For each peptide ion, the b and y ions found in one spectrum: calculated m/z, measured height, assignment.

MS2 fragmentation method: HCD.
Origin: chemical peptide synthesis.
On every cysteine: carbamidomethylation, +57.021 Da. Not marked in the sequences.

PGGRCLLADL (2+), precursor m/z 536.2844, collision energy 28
132.102	12	y1
155.081	2	b2
247.129	22	y2
318.166	4	y3
321.163	10	b6^2
368.204	1	b4
377.705	28	b7^2
413.224	24	b8^2
431.250	2	y4
470.737	100	b9^2
528.235	2	b5
641.319	12	b6
754.403	24	b7
825.440	27	b8
917.487	3	y8
940.467	19	b9
974.509	13	y9

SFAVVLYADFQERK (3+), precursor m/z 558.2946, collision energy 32
147.113	6	y1
235.108	100	b2
303.214	11	y2
306.145	58	b3
354.195	6	y5^2
405.213	11	b4
411.709	6	y6^2
432.257	6	y3
447.227	11	y7^2
528.759	61	y8^2
560.315	11	y4
585.301	61	y9^2
634.835	58	y10^2
684.370	25	y11^2
707.383	36	y5
719.888	44	y12^2
822.410	42	y6
893.448	78	y7
1056.511	92	y8
1169.595	44	y9
1268.663	11	y10

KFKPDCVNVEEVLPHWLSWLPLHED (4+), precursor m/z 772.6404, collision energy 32
134.045	1	y1
263.087	3	y2
276.171	19	b2
305.645	5	y5^2
308.676	2	b5^2
388.692	6	b6^2
400.146	65	y3
404.266	12	b3
438.226	10	b7^2
478.238	7	y11^3
495.247	20	b8^2
513.230	6	y4
544.781	10	b9^2
598.307	4	b15^3
609.303	8	b10^2
610.283	100	y5
616.345	5	b5
660.333	3	b16^3
667.335	2	y16^3
673.824	9	b11^2
716.854	7	y11^2
723.367	24	y6
765.380	26	y12^2
771.395	2	y19^3
776.376	7	b6
779.900	4	b13^2
821.922	5	y13^2
871.457	5	y14^2
875.444	12	b7
895.432	2	y22^3
896.956	4	b15^2
909.446	7	y7
935.978	7	y15^2
989.487	12	b8
996.479	13	y8
1000.499	12	y16^2
1088.556	4	b9
1090.054	3	b18^2
1107.055	3	y18^2
1109.563	9	y9
1295.642	5	y10
1529.754	3	y12

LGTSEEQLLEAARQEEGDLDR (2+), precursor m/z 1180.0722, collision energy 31
175.119	80	y1
403.230	80	y3
575.278	20	y5
1171.584	100	b11